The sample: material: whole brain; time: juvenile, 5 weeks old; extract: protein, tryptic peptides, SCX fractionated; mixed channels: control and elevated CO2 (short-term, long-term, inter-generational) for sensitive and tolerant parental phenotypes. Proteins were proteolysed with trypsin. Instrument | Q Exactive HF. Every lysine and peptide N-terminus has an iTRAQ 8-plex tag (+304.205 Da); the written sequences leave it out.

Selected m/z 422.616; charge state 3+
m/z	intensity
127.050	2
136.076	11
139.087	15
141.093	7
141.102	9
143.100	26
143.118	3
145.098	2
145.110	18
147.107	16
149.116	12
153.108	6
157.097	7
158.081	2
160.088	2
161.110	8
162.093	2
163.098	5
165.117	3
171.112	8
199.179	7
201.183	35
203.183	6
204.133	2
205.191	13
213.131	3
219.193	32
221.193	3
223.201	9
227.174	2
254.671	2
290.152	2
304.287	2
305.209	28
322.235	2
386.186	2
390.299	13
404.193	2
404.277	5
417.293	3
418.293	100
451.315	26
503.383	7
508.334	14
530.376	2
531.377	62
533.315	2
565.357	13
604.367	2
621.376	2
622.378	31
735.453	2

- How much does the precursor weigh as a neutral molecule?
  1264.826 Da = 3 × (m/z − 1.00728).

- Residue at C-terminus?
  Lysine, i.e. K.

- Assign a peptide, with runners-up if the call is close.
  ILLGGGK
P(correct): 99%
Competing matches: -

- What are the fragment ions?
  451.315 y1
508.334 y2
254.671 y2^2+
565.357 y3
622.378 y4
418.293 b1
531.377 b2
604.367 y4-18
390.299 a1
503.383 a2
143.118 internal LG-28
171.112 internal LG
199.179 internal LL-28
227.174 internal LL
305.209 cleaved tag

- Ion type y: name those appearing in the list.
  y1, y2, y3 and y4.

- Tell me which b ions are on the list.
  b1 and b2.

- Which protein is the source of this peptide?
  T-complex protein 1 subunit beta (A0A3Q1GBR4), residues 46 to 52.